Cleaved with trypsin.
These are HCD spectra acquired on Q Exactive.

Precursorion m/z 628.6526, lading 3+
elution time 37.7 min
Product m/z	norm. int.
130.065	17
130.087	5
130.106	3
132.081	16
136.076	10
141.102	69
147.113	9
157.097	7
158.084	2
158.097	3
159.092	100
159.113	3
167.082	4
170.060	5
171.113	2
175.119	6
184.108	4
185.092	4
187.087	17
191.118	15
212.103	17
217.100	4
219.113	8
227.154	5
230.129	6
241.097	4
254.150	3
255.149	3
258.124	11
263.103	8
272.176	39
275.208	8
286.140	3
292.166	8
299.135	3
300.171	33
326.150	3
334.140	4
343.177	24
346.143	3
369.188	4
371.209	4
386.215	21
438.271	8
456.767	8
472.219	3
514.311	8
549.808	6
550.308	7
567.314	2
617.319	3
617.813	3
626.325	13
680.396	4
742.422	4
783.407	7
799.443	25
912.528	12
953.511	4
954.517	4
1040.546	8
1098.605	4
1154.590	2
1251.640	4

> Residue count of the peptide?
It has 16 residues.

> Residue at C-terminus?
K = lysine.

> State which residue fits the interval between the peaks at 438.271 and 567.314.
That is a gap of 129.043, so it matches glutamate (E) (residue mass 129.043).

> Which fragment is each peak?
130.087,y1-NH3
136.076,Y immonium
147.113,y1
159.092,W immonium
272.176,a2
275.208,y2
299.135,internal-PNS
300.171,b2
334.140,internal-AFD
346.143,internal-CLE
371.209,b3
438.271,y3
567.314,y4
617.319,y11-H2O++
617.813,y11-NH3++
626.325,y11++
680.396,y5
783.407,y6
953.511,y8
954.517,y8 isotope
1040.546,y9
1154.590,y10
1251.640,y11

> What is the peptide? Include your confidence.
IWAFDPNSGLCLEYKK, probability 98%

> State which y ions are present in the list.
y1, y2, y3, y4, y5, y6, y8, y9, y10 and y11.